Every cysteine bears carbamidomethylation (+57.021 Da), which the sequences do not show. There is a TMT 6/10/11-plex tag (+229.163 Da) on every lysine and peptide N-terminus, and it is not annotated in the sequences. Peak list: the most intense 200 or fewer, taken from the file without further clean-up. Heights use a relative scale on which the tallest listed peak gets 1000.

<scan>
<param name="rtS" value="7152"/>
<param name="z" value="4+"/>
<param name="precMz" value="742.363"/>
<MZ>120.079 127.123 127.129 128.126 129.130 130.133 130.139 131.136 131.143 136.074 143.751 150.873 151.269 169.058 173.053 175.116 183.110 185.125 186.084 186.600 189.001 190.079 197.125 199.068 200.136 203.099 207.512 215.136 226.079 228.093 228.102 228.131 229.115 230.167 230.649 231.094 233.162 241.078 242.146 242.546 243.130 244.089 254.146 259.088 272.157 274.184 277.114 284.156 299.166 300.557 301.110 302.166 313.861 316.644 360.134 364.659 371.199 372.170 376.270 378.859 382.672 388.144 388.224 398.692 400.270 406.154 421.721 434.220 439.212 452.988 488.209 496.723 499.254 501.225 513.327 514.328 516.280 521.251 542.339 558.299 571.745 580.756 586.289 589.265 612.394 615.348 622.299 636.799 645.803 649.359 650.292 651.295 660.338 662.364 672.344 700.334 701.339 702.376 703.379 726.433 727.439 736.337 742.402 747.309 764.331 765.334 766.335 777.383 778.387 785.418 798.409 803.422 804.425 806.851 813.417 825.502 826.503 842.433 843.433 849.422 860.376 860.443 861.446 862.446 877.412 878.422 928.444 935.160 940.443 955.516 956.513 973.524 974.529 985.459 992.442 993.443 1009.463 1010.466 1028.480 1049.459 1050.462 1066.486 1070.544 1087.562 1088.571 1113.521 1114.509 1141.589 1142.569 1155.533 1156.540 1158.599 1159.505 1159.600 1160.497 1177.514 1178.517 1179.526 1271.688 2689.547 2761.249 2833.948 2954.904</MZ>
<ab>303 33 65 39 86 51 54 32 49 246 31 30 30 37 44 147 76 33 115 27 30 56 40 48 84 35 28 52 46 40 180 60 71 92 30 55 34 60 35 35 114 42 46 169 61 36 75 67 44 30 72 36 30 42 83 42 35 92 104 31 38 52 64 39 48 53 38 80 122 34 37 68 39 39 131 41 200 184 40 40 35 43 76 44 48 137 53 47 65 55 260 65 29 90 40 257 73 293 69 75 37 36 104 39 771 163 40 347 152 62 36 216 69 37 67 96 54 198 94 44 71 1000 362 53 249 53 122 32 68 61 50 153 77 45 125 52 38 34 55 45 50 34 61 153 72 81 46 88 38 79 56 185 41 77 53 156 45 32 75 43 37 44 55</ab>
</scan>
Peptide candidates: {"M[Oxidation]GSENLN[Deamidated]GQLEEFLANIGTSVQNVR": 0.99}
Modifications: oxidation on M1 and deamidation on N7 | Elemental formula: C122[13C]4H205N34[15N]O45S | Explained intensity: 69% | Backbone bonds with an ion: 20 of 24 | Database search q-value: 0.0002 | Protein match: DCC-interacting protein 13-alpha (Appl1, Q8K3H0) | Location: 213-237
Fragment matches: 120.079 = immonium F | 127.123 = reporter ion | 127.129 = reporter ion | 128.126 = reporter ion | 129.130 = reporter ion | 130.133 = reporter ion | 130.139 = reporter ion | 131.136 = reporter ion | 131.143 = reporter ion | 173.053 = internal N[Deamidated]G | 175.116 = y1 | 185.125 = internal LA | 186.084 = internal GQ | 200.136 = internal NL-CO | 215.136 = internal LE-CO | 226.079 = internal EN-H2O | 228.131 = internal NL | 229.115 = internal LN[Deamidated] | 230.167 = whole tag | 231.094 = internal EE-CO | 241.078 = internal EE-H2O | 242.146 = internal QL | 243.130 = internal LE | 244.089 = internal EN | 254.146 = internal IGT-H2O | 259.088 = internal EE | 272.157 = internal IGT | 274.184 = y2 | 277.114 = internal EF | 299.166 = internal GQL | 301.110 = internal N[Deamidated]GQ | 371.199 = y3-NH3 | 372.170 = internal LEE | 388.144 = internal EEF-H2O | 388.224 = y3 | 406.154 = internal EEF | 421.721 = y8-H2O^2 | 434.220 = b2 | 499.254 = y4-NH3 | 516.280 = y4 | 521.251 = b3 | 586.289 = b4-CH4SO | 615.348 = y5 | 622.299 = a4 | 650.292 = b4 | 651.295 = b4 iso1 | 700.334 = b5-CH4SO | 701.339 = b5-CH4SO iso1 | 702.376 = y6 | 703.379 = y6 iso1 | 736.337 = a5 | 747.309 = b5-NH3 | 764.331 = b5 | 765.334 = b5 iso1 | 766.335 = b5 iso2 | 785.418 = y7-H2O | 803.422 = y7 | 804.425 = y7 iso1 | 813.417 = b6-CH4SO | 842.433 = y8-H2O | 843.433 = y8-H2O iso1 | 849.422 = a6 | 860.443 = y8 | 861.446 = y8 iso1 | 862.446 = y8 iso2 | 877.412 = b6 | 878.422 = b6 iso1 | 928.444 = b7-CH4SO | 955.516 = y9-H2O | 956.513 = y9-H2O iso1 | 973.524 = y9 | 974.529 = y9 iso1 | 985.459 = b8-CH4SO | 992.442 = b7 | 993.443 = b7 iso1 | 1049.459 = b8 | 1050.462 = b8 iso1 | 1070.544 = y10-NH3 | 1087.562 = y10 | 1088.571 = y10 iso1 | 1113.521 = b9-CH4SO | 1141.589 = y11-NH3 | 1158.599 = y11 | 1159.505 = b9-H2O | 1159.600 = y11 iso1 | 1160.497 = b9-NH3 | 1177.514 = b9 | 1178.517 = b9 iso1 | 1179.526 = b9 iso2 | 1271.688 = y12

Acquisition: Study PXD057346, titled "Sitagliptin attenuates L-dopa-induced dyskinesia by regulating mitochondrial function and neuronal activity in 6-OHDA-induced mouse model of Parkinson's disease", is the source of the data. The sample under study is from Mus musculus. Recorded for this sample: run type: fraction series; material: striatum; mixed conditions: vehicle + L-dopa and sitagliptin + L-dopa; fraction: fraction 09. Digestion was done with trypsin. The spectra come from Orbitrap Exploris 240, and fragmentation was by HCD.